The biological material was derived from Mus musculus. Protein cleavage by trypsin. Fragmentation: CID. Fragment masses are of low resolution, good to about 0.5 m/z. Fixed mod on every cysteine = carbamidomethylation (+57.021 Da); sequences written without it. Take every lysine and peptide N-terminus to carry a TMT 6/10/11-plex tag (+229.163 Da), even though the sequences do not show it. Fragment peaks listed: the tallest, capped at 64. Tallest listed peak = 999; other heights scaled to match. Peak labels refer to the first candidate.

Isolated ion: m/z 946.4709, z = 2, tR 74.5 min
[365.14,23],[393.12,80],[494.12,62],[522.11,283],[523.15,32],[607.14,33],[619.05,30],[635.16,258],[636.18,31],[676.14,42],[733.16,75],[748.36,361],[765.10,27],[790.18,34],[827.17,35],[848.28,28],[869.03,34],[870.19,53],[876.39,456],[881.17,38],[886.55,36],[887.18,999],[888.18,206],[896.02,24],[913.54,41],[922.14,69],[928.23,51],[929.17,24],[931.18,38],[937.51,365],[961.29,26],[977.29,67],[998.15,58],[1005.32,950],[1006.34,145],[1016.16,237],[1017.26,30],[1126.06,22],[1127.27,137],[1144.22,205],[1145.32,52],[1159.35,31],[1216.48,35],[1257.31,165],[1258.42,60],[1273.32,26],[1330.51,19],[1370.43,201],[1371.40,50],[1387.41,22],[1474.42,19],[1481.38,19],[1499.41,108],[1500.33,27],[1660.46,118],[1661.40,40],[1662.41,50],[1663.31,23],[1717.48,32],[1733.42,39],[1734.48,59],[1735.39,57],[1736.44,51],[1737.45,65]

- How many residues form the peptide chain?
  Its length is 17 residues.

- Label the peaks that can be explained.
  365.14 (a(1)), 393.12 (b(1)), 494.12 (a(2)), 522.11 (b(2)), 523.15 (b(2) iso1), 607.14 (a(3)), 619.05 (y(7)), 635.16 (b(3)), 636.18 (b(3) iso1), 676.14 (y(8)), 733.16 (y(9)), 748.36 (b(4)), 790.18 (y(10)), 848.28 (a(5)), 869.03 (y(11)-H2O), 870.19 (y(11)-NH3), 876.39 (b(5)), 887.18 (y(11)), 888.18 (y(11) iso1), 937.51 (parent-H2O++), 977.29 (a(6)), 998.15 (y(12)-H2O), 1005.32 (b(6)), 1006.34 (b(6) iso1), 1016.16 (y(12)), 1017.26 (y(12) iso1), 1127.27 (y(13)-NH3), 1144.22 (y(13)), 1145.32 (y(13) iso1), 1159.35 (b(8)), 1216.48 (b(9)), 1257.31 (y(14)), 1258.42 (y(14) iso1), 1273.32 (b(10)), 1330.51 (b(11)), 1370.43 (y(15)), 1371.40 (y(15) iso1), 1387.41 (b(12)), 1474.42 (b(13)), 1481.38 (y(16)-H2O), 1499.41 (y(16)), 1500.33 (y(16) iso1), 1660.46 (b(15)), 1661.40 (b(15) iso1), 1717.48 (b(16))

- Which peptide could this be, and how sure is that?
  YELLQEPGGGGGSGEGR
Est. probability: 0.99

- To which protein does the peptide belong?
  Protocadherin 7 (Pcdh7, A0A0A6YY83), residues 180 to 196.

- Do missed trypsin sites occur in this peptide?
  There are none.

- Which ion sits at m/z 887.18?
  What appears at m/z 887.18 is y(11), namely the last 11 residues (PGGGGGSGEGR), charge 1+.

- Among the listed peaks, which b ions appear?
  b1, b2, b3, b4, b5, b6, b8, b9, b10, b11, b12, b13, b15 and b16.